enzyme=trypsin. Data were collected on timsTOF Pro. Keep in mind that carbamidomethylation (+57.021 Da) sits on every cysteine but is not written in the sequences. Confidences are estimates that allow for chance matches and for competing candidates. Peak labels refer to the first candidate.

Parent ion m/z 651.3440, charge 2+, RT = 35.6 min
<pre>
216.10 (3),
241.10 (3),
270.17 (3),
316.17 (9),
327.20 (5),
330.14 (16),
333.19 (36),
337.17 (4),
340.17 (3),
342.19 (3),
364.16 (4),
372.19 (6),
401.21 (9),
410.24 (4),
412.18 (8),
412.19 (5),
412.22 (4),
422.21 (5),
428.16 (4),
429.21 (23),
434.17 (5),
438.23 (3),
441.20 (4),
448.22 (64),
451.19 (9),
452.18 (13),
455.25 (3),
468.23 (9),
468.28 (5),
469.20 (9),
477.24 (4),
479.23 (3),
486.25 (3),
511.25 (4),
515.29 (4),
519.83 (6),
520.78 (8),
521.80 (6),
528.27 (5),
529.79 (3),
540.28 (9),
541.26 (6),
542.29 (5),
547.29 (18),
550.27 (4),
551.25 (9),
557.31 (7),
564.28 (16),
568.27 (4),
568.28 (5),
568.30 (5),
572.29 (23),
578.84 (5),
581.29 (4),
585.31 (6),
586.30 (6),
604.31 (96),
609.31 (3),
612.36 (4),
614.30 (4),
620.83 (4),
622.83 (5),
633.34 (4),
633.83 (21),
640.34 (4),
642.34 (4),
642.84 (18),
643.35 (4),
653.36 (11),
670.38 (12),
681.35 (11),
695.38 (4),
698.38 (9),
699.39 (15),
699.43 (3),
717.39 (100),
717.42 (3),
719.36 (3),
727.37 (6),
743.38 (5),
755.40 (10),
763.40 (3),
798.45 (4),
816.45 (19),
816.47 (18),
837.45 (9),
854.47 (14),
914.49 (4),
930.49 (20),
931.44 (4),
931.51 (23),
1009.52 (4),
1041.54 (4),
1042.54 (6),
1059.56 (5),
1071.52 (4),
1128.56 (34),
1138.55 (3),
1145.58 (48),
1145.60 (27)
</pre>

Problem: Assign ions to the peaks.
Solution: 333.19: y(2) +WK; 448.22: y(3) +D; 547.29: y(4) +V; 604.31: y(5) +G; 717.39: y(6) +L; 816.47: y(7) +V; 930.49: y(8) +N; 529.79: y(9)^2+ +Q; 1145.60: y(10) +S; 622.83: y(11)^2+ +V; 372.19: b(4); 585.31: b(6) +NV; 698.38: b(7) +L; 755.40: b(8) +G; 854.47: b(9) +V; 316.17: y(2)-NH3; 586.30: y(5)-H2O; 699.39: y(6)-H2O; 798.45: y(7)-H2O; 1041.54: y(9)-NH3; 520.78: y(9)-H2O^2+; 1128.56: y(10)-NH3; 468.23: b(5)-H2O; 469.20: b(5)-NH3; 568.27: b(6)-NH3; 681.35: b(7)-NH3; 837.45: b(9)-NH3; 1138.55: b(11)-NH3; 557.31: a(6); 670.38: a(7); 642.34: p-H2O^2+; 642.84: p-NH3^2+; 327.20: NVL internal; 330.14: SQN internal; 429.21: VSQN internal

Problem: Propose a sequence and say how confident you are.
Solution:
  GVSQNVLGVDWK, probability 99%

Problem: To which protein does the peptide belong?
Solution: Outer membrane protein (CCNA_03609, A0A0H3CCM9), residues 363 to 374.

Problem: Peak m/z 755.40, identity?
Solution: m/z 755.40 is labelled b(8), which refers to the first 8 residues (GVSQNVLG), charge 1+.

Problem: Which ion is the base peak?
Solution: The signal at m/z 717.39 is annotated y(6): the last 6 residues (LGVDWK), charge 1+.